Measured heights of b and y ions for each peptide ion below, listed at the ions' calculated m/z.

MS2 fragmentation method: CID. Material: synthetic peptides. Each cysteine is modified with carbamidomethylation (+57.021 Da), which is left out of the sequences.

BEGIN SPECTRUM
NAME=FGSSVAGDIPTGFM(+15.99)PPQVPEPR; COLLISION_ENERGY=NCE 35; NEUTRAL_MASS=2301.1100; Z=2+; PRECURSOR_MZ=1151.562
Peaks
1468.73 : 100 y13 | 919.50 : 58 y8 | 1383.62 : 17 b14 | 498.27 : 15 y4 | 1066.54 : 14 y9 | 834.40 : 12 b9 | 1804.86 : 10 b18 | 1581.81 : 9 y14 | 1270.62 : 8 y11 | 1753.86 : 7 y16
721.32 : 5 b8 | 597.34 : 4 y5 | 822.45 : 4 y7 | 1236.59 : 4 b13 | 1824.89 : 4 y17 | 734.87 : 3 y13++ | 1213.60 : 3 y10 | 686.34 : 2 y12++ | 912.95 : 2 y17++ | 1032.50 : 2 b11
1089.52 : 2 b12 | 1371.67 : 2 y12 | 1696.84 : 2 y15 | 1705.79 : 2 b17 | 791.41 : 1 y14++ | 1049.52 : 1 y20++ | 1078.03 : 1 y21++
END SPECTRUM

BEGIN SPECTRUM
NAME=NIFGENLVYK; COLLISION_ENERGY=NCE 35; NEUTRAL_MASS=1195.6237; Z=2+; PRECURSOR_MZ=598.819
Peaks
969.50 : 100 y8 | 822.44 : 26 y7 | 228.13 : 15 b2 | 375.20 : 10 b3 | 310.18 : 6 y2 | 485.26 : 6 y8++ | 887.46 : 5 b8 | 409.24 : 3 y3 | 541.80 : 3 y9++ | 636.37 : 3 y5
765.41 : 3 y6 | 788.39 : 2 b7 | 1050.53 : 2 b9 | 561.27 : 1 b5
END SPECTRUM

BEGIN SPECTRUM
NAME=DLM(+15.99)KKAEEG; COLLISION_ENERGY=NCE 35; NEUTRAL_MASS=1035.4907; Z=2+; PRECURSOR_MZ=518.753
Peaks
461.24 : 100 y8++ | 405.16 : 40 y4 | 481.24 : 36 b8++ | 661.35 : 15 y6 | 504.25 : 12 b4 | 376.15 : 10 b3 | 533.26 : 10 y5 | 832.42 : 10 b7 | 416.72 : 8 b7++ | 808.39 : 8 y7
229.12 : 7 b2 | 632.34 : 5 b5 | 703.38 : 5 b6 | 205.08 : 3 y2 | 316.68 : 3 b5++ | 334.12 : 1 y3 | 352.19 : 1 b6++
END SPECTRUM

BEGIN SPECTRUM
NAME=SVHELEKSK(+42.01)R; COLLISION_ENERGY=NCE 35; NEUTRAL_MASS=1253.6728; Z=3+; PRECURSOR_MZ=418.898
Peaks
534.79 : 100 y8++ | 401.74 : 10 y6++ | 466.26 : 9 y7++ | 432.26 : 7 y3 | 187.11 : 4 b2 | 280.68 : 3 y4++ | 695.34 : 3 b6 | 324.17 : 2 b3 | 345.22 : 2 y2 | 560.35 : 2 y4
453.21 : 1 b4 | 566.29 : 1 b5 | 584.33 : 1 y9++ | 802.48 : 1 y6
END SPECTRUM

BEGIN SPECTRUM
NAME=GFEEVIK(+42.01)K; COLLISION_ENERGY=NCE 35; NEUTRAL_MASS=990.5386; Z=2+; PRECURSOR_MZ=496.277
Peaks
845.44 : 100 b7 | 430.30 : 99 y3 | 787.46 : 98 y6 | 658.41 : 88 y5 | 317.22 : 55 y2 | 562.25 : 55 b5 | 529.37 : 51 y4 | 394.23 : 43 y6++ | 205.10 : 42 b2 | 675.33 : 34 b6
463.18 : 31 b4 | 334.14 : 21 b3 | 147.11 : 14 y1 | 467.77 : 11 y7++
END SPECTRUM

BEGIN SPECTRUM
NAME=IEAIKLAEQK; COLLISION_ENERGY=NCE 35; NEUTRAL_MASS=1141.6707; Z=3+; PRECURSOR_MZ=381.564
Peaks
450.78 : 100 y8++ | 515.30 : 76 y9++ | 243.13 : 23 b2 | 358.72 : 8 y6++ | 415.26 : 6 y7++ | 275.17 : 5 y2 | 294.67 : 4 y5++ | 370.24 : 4 b7++ | 475.25 : 4 y4 | 588.34 : 4 y5
314.17 : 3 b3 | 147.11 : 2 y1 | 404.21 : 2 y3 | 427.26 : 2 b4 | 716.43 : 2 y6 | 334.72 : 1 b6++ | 434.76 : 1 b8++ | 555.35 : 1 b5
END SPECTRUM

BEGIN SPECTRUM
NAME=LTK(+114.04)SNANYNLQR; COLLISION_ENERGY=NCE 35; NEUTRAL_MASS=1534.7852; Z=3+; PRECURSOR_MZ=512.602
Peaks
661.33 : 100 y10++ | 503.75 : 84 b8++ | 711.86 : 58 y11++ | 729.39 : 55 b6 | 530.30 : 53 y4 | 693.37 : 27 y5 | 416.26 : 26 y3 | 303.18 : 22 y2 | 215.14 : 20 b2 | 404.21 : 18 y6++
422.22 : 17 b7++ | 681.34 : 17 b11++ | 347.19 : 15 y5++ | 617.31 : 13 b10++ | 439.73 : 12 y7++ | 496.75 : 11 y8++ | 540.27 : 10 y9++ | 560.77 : 10 b9++ | 544.31 : 9 b4 | 658.35 : 9 b5
807.41 : 8 y6 | 175.12 : 7 y1 | 457.28 : 7 b3 | 365.20 : 6 b6++ | 843.43 : 6 b7 | 208.63 : 3 y3++ | 265.66 : 3 y4++ | 152.09 : 2 y2++ | 229.14 : 2 b3++ | 329.68 : 2 b5++
878.45 : 2 y7 | 1006.50 : 2 b8 | 272.66 : 1 b4++
END SPECTRUM

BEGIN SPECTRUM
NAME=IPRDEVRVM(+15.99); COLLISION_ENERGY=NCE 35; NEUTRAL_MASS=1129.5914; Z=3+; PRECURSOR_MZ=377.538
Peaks
509.26 : 100 y8++ | 460.73 : 3 y7++ | 421.22 : 2 y3 | 483.28 : 2 b8++ | 166.05 : 1 y1 | 241.64 : 1 b4++ | 433.75 : 1 b7++
END SPECTRUM

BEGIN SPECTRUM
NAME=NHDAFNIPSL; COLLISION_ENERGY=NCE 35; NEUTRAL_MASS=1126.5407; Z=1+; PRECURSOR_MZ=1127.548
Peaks
812.37 : 100 b7 | 699.28 : 12 b6 | 585.24 : 6 b5 | 438.17 : 3 b4 | 996.45 : 3 b9 | 909.42 : 1 b8 | 1013.51 : 1 y9
END SPECTRUM

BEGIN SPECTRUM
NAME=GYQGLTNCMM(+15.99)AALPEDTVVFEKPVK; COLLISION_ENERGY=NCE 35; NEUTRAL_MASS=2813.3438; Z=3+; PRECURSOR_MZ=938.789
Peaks
1148.55 : 100 y20++ | 1098.03 : 57 y19++ | 1233.61 : 53 y22++ | 694.38 : 38 y12++ | 1041.01 : 21 y18++ | 750.92 : 14 y13++ | 1205.10 : 12 y21++ | 1387.75 : 12 y12 | 960.99 : 10 y17++ | 821.96 : 7 y15++
846.51 : 7 y7 | 786.44 : 6 y14++ | 1297.64 : 6 y23++ | 1427.61 : 6 b13 | 519.26 : 5 b5 | 747.44 : 5 y6 | 895.47 : 5 y16++ | 620.30 : 4 b6 | 471.33 : 3 y4 | 1046.62 : 3 y9
1314.53 : 3 b12 | 343.23 : 2 y3 | 349.15 : 2 b3 | 406.17 : 2 b4 | 523.82 : 2 y9++ | 894.38 : 2 b8 | 1172.45 : 2 b10 | 1500.83 : 2 y13 | 581.33 : 1 y10++ | 600.37 : 1 y5
734.35 : 1 b7 | 1025.42 : 1 b9 | 1161.65 : 1 y10 | 1290.69 : 1 y11
END SPECTRUM

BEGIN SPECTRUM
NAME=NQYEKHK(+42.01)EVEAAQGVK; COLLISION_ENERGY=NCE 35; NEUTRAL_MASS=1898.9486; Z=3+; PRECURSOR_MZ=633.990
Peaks
829.43 : 100 y14++ | 550.80 : 24 y10++ | 702.38 : 22 y7 | 683.38 : 19 y12++ | 801.45 : 19 y8 | 573.34 : 14 y6 | 599.80 : 12 b9++ | 930.49 : 11 y9 | 619.33 : 10 y11++ | 243.11 : 9 b2
485.74 : 9 b7++ | 747.90 : 8 y13++ | 877.43 : 8 b15++ | 502.30 : 6 y5 | 406.17 : 5 b3 | 664.32 : 5 b10++ | 535.21 : 4 b4 | 699.84 : 4 b11++ | 827.89 : 4 b14++ | 799.38 : 3 b13++
303.20 : 2 y3 | 735.35 : 2 b12++ | 800.37 : 2 b6 | 1100.59 : 2 y10 | 401.23 : 1 y8++ | 431.26 : 1 y4 | 1237.65 : 1 y11
END SPECTRUM

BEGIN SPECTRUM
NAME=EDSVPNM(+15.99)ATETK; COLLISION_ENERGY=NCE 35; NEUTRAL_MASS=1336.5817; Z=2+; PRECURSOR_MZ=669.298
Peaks
454.21 : 100 y8++ | 907.42 : 67 y8 | 431.18 : 26 b4 | 332.11 : 11 b3 | 503.75 : 10 y9++ | 549.29 : 10 y5 | 1006.49 : 9 y9 | 547.26 : 8 y10++ | 810.37 : 8 y7 | 1093.52 : 8 y10
478.25 : 7 y4 | 248.16 : 5 y2 | 377.20 : 4 y3 | 642.27 : 4 b6 | 696.32 : 4 y6 | 1090.44 : 4 b10 | 245.08 : 3 b2 | 961.39 : 2 b9 | 1191.48 : 2 b11 | 789.31 : 1 b7
860.35 : 1 b8
END SPECTRUM